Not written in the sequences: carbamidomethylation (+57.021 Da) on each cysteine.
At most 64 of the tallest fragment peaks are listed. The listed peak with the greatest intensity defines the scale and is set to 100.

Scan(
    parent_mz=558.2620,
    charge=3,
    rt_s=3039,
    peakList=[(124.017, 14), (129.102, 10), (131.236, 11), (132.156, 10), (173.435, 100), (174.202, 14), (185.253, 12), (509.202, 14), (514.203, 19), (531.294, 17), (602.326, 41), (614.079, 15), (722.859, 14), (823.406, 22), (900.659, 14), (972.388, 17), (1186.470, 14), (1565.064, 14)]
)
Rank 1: HFNDQSENVAEINR - 90%
Modified residues: none | Chemical formula: C69H105N23O26 | Calculated monoisotopic mass: 1671.7601 Da | Precursor error: +2.4 ppm | Matched intensity: 25% | Bonds covered: 4 of 13 | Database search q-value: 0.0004 | Protein: Peroxisomal ATPase PEX1 (Pex1, Q5BL07) | Taxon: Mus musculus
Peaks accounted for: [(514.20, "b4+"), (531.29, "y4+"), (602.33, "y5+"), (972.39, "b8+")]

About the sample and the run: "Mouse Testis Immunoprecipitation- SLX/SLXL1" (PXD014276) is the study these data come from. Sample organism: Mus musculus. Conditions of this sample: material: testis lysate; treatment: SLX/SLXL1 antibody immunoprecipitation. Digestion protease: trypsin. The data were collected using HCD fragmentation.